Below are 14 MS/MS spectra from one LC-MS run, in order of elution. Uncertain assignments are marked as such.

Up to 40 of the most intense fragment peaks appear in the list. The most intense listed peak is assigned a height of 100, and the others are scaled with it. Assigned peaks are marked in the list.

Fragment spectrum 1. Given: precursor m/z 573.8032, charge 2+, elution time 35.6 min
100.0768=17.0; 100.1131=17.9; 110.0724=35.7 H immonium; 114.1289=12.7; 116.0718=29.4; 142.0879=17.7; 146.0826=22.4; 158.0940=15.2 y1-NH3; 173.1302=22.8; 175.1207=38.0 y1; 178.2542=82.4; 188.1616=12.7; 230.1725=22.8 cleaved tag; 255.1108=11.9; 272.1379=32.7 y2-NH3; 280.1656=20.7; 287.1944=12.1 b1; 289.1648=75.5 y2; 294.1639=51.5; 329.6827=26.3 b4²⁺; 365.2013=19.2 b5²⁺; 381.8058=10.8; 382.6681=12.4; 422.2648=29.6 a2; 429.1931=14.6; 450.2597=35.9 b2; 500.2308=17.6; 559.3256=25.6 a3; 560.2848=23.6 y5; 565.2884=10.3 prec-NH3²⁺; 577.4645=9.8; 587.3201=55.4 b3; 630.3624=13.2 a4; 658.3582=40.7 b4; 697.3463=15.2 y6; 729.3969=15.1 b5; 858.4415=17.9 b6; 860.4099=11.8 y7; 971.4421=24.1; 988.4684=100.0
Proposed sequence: [+229.1629]-GYHAAENR (very strong)
Theoretical neutral mass: 1145.5781 Da
Precursor error: +12.0 ppm
Intensity explained: 53%
Protein's organism: Desulfitobacterium hafniense

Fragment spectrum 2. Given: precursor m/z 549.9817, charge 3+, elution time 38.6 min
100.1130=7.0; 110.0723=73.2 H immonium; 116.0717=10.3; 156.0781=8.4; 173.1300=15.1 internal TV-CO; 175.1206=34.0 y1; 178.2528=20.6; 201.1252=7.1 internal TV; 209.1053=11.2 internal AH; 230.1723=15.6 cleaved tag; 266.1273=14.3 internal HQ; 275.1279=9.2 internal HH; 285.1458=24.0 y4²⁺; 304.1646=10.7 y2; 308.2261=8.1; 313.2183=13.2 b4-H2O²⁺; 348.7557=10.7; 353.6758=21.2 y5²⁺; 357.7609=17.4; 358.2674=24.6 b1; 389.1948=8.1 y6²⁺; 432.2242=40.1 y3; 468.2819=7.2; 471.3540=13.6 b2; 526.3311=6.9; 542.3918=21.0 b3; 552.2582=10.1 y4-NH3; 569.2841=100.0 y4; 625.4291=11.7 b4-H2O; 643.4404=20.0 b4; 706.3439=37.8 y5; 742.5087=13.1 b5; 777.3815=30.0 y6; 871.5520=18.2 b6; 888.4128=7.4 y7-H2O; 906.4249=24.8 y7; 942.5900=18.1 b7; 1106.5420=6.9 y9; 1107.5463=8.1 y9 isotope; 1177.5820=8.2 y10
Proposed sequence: [+229.1629]-KIATVEAHHQER (strong); or K[+229.1629]IATVEAHHQER (very weak)
Theoretical neutral mass: 1646.9055 Da
Precursor error: +10.7 ppm
Intensity explained: 87%
Protein's organism: Desulfitobacterium hafniense

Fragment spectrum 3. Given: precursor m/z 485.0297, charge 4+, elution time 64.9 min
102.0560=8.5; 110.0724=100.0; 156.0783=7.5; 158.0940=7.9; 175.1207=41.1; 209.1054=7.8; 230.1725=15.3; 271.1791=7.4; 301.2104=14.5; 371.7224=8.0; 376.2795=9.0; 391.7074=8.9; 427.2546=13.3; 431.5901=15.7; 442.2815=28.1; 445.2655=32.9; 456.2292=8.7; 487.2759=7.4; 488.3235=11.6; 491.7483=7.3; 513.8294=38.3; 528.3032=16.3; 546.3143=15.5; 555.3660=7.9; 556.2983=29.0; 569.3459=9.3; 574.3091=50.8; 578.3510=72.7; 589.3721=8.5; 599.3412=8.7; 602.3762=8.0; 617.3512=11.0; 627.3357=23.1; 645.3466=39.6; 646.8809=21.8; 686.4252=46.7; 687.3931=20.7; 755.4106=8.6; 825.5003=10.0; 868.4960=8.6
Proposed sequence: unknown

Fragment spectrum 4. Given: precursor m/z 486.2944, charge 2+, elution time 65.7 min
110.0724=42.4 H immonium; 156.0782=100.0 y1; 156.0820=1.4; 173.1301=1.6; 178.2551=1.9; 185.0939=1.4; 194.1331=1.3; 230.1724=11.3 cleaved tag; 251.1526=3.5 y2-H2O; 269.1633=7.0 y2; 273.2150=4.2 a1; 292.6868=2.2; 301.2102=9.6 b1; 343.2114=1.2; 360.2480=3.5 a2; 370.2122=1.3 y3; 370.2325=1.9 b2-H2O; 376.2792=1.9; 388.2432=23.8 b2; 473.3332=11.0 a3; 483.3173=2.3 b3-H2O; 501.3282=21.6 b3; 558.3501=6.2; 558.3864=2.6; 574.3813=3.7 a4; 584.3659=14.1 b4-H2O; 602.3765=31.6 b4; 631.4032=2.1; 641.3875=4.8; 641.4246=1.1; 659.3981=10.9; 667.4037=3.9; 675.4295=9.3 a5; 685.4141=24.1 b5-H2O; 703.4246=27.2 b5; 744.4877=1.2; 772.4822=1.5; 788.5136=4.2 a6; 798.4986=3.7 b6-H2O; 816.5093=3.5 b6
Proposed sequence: [+229.1629]-ASITTLH (very strong)
Theoretical neutral mass: 970.5650 Da
Precursor error: +9.5 ppm
Intensity explained: 89%
Protein's organism: Desulfitobacterium hafniense

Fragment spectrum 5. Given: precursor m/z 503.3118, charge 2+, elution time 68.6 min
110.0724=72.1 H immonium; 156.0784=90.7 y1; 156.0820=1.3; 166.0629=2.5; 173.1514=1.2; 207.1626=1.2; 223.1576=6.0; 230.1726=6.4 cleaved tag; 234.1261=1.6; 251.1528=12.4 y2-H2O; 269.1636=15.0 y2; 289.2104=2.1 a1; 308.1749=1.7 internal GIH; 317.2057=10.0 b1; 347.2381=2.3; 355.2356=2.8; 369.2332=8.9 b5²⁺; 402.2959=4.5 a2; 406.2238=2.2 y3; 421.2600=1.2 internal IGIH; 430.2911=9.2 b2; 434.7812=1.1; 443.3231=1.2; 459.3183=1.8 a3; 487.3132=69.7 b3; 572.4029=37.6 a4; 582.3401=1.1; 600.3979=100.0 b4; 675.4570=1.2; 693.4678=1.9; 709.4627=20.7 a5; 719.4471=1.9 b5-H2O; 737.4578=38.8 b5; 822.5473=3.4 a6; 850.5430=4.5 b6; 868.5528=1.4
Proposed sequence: [+229.1629]-SIGIHLH (very strong)
Theoretical neutral mass: 1004.5970 Da
Precursor error: +12.0 ppm
Intensity explained: 95%
Protein's organism: Desulfitobacterium hafniense

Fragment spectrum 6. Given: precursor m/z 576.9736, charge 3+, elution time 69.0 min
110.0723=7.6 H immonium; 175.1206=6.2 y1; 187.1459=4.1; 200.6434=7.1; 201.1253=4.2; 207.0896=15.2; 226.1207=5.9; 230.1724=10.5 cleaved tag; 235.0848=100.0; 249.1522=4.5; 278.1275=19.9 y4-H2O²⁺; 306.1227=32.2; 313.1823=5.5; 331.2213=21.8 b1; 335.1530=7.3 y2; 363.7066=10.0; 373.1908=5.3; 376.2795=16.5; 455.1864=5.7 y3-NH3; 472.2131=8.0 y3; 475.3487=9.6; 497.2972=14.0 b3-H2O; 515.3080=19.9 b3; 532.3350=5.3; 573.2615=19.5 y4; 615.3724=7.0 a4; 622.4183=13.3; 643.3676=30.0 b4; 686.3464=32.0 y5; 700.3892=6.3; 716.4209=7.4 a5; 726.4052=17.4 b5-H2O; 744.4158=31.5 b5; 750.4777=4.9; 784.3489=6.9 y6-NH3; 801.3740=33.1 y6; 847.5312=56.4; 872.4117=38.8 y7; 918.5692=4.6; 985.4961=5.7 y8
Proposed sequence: [+229.1629]-TPSQTLAN[+0.9840]LTHC[+57.0215]R (very strong)
Theoretical neutral mass: 1727.8828 Da
Precursor error: +9.4 ppm
Intensity explained: 53%
Protein's organism: Desulfitobacterium hafniense

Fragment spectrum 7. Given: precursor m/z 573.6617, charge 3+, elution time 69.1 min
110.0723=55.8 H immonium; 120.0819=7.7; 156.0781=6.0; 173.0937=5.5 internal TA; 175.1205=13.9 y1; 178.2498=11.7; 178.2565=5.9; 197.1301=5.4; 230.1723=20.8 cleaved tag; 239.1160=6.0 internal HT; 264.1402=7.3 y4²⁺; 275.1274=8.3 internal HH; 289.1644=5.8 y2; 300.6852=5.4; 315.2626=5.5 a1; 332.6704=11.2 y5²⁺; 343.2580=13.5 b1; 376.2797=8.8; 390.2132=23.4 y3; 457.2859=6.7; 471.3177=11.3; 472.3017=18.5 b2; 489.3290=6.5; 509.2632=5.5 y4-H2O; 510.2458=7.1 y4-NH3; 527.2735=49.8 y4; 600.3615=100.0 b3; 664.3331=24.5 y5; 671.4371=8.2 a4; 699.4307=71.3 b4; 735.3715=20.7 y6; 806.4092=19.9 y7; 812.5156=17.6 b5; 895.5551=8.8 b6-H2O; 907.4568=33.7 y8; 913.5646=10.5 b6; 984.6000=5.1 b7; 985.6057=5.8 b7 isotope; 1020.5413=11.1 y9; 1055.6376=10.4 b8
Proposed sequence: [+229.1629]-LQ[+0.9840]QVITAAHHTNR (moderate); or [+229.1629]-LQQ[+0.9840]VITAAHHTNR (very weak)
Protein's organism: Desulfitobacterium hafniense

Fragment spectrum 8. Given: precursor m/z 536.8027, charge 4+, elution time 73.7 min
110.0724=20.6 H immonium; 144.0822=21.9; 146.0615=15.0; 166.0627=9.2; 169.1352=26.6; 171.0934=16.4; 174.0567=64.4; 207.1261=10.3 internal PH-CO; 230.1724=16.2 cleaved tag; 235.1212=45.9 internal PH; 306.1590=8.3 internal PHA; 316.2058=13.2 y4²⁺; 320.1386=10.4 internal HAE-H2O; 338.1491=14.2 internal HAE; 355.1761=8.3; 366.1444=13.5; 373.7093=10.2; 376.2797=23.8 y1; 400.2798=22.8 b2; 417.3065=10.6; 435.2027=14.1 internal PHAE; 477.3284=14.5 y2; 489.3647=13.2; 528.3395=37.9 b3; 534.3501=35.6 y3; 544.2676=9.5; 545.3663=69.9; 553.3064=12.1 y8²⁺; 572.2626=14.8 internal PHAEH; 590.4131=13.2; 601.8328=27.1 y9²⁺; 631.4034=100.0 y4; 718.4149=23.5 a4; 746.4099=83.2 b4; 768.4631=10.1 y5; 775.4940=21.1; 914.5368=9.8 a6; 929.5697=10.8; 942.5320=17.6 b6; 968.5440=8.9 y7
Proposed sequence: [+229.1629]-GLQW[+31.9898]PVPHAEHPGTK[+229.1629] (strong)
Theoretical neutral mass: 2143.1580 Da
Precursor error: +11.0 ppm
Intensity explained: 64%
Protein's organism: Desulfitobacterium hafniense

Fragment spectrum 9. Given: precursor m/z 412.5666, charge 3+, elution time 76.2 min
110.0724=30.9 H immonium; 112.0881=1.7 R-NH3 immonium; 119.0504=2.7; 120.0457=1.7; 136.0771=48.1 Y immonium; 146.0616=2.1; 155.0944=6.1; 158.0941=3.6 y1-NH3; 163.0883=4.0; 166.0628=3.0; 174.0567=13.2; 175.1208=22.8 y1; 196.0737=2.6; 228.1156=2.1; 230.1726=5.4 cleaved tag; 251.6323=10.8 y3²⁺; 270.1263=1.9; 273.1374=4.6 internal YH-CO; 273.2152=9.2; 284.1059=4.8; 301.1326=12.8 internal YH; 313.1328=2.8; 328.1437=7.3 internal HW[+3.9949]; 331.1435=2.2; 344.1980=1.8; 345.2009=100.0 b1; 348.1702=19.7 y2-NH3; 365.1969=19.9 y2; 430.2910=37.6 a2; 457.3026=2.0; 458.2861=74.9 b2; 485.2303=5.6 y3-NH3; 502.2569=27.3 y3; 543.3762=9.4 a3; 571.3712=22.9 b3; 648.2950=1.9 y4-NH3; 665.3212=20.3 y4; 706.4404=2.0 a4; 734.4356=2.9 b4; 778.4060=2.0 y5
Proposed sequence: [+229.1629]-DLIYHW[+3.9949]R (strong)
Theoretical neutral mass: 1234.6661 Da
Precursor error: +9.6 ppm
Intensity explained: 89%
Protein's organism: Desulfitobacterium hafniense

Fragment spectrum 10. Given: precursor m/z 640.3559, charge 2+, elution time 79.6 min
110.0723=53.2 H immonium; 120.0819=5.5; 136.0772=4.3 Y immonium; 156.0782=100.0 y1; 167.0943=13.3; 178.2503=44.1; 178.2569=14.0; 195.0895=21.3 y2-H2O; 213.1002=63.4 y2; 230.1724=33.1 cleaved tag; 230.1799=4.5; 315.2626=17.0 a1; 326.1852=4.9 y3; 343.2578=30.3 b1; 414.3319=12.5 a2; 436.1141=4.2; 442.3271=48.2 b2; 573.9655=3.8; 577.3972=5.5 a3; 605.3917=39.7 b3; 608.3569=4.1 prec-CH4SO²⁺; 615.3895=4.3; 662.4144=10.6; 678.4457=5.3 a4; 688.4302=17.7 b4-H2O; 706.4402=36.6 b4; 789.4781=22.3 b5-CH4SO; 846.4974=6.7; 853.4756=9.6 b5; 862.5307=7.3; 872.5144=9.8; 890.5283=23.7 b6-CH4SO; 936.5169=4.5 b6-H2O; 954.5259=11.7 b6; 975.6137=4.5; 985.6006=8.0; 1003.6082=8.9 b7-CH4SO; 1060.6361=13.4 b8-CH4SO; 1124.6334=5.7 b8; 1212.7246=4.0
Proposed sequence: [+229.1629]-IVYTM[+15.9949]TLGH (very strong)
Theoretical neutral mass: 1278.6845 Da
Precursor error: +10.0 ppm
Intensity explained: 81%
Protein's organism: Desulfitobacterium hafniense

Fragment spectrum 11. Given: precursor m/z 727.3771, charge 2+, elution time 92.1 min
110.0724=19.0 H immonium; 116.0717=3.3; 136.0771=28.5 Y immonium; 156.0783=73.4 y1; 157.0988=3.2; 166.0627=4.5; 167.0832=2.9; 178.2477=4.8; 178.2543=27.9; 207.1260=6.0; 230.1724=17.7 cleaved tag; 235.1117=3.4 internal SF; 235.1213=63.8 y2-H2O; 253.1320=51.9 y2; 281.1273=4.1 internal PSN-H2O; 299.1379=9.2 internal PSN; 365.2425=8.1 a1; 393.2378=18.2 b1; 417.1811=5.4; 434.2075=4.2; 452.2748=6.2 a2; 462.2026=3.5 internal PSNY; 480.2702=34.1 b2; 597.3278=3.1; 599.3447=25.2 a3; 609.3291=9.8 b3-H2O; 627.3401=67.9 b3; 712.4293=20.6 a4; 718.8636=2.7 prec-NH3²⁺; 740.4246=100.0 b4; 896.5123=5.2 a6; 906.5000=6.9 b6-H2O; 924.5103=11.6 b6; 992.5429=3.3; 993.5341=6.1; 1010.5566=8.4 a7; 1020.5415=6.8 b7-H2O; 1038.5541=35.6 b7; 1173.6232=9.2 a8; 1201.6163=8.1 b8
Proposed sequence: [+229.1629]-YSFLPSNYPH (very strong)
Theoretical neutral mass: 1452.7241 Da
Precursor error: +10.7 ppm
Intensity explained: 90%
Protein's organism: Desulfitobacterium hafniense

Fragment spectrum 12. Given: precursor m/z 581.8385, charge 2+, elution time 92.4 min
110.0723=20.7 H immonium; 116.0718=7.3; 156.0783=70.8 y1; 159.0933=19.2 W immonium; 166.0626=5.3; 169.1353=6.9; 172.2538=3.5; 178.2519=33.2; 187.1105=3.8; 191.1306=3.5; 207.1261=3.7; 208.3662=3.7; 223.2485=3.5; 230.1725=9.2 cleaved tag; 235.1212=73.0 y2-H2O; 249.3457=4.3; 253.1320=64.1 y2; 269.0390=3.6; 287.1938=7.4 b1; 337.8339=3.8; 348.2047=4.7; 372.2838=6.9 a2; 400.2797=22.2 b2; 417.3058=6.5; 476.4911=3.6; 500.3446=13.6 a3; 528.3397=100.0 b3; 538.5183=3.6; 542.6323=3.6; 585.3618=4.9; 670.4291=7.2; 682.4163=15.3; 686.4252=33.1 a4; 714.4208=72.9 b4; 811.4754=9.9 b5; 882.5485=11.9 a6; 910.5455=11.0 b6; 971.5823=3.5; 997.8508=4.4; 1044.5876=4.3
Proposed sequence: [+229.1629]-GLQWPVPH (very strong)
Theoretical neutral mass: 1161.6498 Da
Precursor error: +10.9 ppm
Intensity explained: 79%
Protein's organism: Desulfitobacterium hafniense

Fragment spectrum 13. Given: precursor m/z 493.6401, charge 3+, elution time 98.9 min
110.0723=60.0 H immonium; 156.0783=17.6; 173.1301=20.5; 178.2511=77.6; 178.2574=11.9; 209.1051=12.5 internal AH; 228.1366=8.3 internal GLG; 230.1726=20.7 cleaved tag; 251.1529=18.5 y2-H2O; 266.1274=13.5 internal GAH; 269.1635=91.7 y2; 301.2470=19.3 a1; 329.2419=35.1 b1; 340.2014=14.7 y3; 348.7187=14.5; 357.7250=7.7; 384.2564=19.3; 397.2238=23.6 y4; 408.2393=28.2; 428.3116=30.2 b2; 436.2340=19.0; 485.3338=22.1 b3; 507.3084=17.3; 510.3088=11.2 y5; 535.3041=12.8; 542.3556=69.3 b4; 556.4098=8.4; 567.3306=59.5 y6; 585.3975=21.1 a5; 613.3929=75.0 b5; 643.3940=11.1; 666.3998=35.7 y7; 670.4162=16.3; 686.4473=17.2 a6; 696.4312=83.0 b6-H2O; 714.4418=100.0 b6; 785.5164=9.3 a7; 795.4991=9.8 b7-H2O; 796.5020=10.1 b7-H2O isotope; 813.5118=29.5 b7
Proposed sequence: [+229.1629]-VVGGATVVGLGAHL (very strong)
Theoretical neutral mass: 1477.8820 Da
Precursor error: +11.2 ppm
Intensity explained: 76%
Protein's organism: Desulfitobacterium hafniense

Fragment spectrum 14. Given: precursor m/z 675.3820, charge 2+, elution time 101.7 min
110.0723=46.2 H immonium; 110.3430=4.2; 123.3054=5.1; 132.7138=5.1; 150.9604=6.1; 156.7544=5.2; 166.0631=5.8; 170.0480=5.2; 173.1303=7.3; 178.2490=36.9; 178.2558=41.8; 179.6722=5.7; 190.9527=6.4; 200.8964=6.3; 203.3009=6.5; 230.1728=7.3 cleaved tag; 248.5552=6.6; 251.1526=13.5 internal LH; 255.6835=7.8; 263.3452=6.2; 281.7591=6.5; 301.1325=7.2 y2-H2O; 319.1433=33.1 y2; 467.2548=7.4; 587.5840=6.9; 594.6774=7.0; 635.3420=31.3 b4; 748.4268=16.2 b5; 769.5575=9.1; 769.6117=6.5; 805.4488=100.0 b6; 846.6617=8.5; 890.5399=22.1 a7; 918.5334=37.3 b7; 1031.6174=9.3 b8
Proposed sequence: [+229.1629]-FSGNLGILHY (very strong)
Theoretical neutral mass: 1348.7342 Da
Precursor error: +11.3 ppm
Intensity explained: 59%
Protein's organism: Desulfitobacterium hafniense

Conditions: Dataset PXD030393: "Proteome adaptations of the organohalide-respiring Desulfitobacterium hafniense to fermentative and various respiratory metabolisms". The sample under study is from Desulfitobacterium hafniense DCB-2. Sample details: strain: DCB-2; material: cells; extract: OFF-Gel peptide fraction; fraction: 10. Cleaved with trypsin. Fragmentation was carried out by HCD, with Orbitrap Fusion Lumos as the instrument.